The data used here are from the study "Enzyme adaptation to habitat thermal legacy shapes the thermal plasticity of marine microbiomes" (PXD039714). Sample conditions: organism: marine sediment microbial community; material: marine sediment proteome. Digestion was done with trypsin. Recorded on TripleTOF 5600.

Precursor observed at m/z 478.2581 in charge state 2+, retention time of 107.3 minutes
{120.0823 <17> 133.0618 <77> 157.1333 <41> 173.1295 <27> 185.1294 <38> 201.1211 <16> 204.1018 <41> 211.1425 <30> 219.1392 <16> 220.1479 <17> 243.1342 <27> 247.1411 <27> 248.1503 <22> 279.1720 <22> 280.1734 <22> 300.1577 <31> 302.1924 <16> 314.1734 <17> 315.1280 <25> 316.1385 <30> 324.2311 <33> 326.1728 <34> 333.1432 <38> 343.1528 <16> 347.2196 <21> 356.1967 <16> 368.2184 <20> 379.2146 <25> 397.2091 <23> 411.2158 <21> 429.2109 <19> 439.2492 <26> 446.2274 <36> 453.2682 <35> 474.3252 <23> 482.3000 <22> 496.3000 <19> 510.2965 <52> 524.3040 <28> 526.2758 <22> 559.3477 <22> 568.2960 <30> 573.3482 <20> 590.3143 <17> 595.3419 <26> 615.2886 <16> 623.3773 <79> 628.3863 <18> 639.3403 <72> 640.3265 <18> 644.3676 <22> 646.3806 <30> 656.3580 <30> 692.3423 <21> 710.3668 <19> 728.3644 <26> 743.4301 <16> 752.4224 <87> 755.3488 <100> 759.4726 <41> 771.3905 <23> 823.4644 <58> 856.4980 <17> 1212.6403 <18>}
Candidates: {"ALDPLLEAN": 0.99}
Mods: none
Cleavages seen: 7 of 8
Precursor neutral mass: 954.502 Da
Stretches of unproven order: A1-L2
Marked peaks:
mz,ion
133.06,y1
204.10,y2
333.14,y3
446.23,y4
656.36,y6
771.39,y7
185.13,b2
300.16,b3
397.21,b4
510.30,b5
623.38,b6
752.42,b7
823.46,b8
315.13,y3-H2O
639.34,y6-NH3
157.13,a2
482.30,a5
314.17,internal LEA
324.23,internal PLL
326.17,internal LDP